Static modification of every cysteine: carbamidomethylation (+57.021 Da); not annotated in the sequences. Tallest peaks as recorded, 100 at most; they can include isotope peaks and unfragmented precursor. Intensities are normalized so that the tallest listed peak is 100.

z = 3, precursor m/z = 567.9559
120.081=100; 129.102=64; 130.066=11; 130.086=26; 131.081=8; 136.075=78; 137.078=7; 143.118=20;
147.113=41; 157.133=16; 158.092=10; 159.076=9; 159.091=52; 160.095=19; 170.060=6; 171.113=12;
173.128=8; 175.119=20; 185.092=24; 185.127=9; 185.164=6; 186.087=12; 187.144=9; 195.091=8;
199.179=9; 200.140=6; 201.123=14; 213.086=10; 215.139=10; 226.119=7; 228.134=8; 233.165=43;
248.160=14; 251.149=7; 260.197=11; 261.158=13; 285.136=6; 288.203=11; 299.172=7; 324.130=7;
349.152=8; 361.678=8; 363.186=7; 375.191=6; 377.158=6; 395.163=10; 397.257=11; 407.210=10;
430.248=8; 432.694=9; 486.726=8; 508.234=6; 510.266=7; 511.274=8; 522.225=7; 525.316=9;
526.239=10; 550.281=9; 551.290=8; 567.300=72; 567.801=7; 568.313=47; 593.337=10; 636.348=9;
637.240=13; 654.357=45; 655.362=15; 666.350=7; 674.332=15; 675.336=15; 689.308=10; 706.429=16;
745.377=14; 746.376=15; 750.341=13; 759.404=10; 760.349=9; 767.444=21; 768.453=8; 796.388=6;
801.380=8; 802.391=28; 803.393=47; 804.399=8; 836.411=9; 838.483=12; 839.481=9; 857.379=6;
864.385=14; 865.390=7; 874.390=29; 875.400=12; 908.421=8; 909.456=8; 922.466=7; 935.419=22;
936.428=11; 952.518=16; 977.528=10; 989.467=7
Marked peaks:
ion	m/z
y1-H2O	129.102
y5	654.357
y1	147.113
y1-NH3	130.086
a2	185.092
b9	935.419
y6	767.444
y8	952.518
y5 M+1	655.362
b8	864.385
b7	750.341
y7	838.483
b9 M+1	936.428
y3	397.257
y2	260.197
b2	213.086
y5-H2O	636.348
y4	525.316
b8²⁺	432.694
y7 M+1	839.481
y6 M+1	768.453
internal-GHE	324.130
y11²⁺	666.350
b8 M+1	865.390
internal-INA	299.172
Candidate: DPTGHEINALEQHIK (0.99)
Modified residues: none
Molecular formula: C73H116N22O25
Calculated mass: 1700.8482 Da
Precursor mass error: -1.4 ppm
Intensity explained: 27%
Bonds covered: 10 of 14
Residues whose order the peaks leave open: D1-P2, T3-G4, H5-I7

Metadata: Protein digestion was performed with trypsin. Mass spectrometer: Q Exactive HF. Fragmentation method: HCD.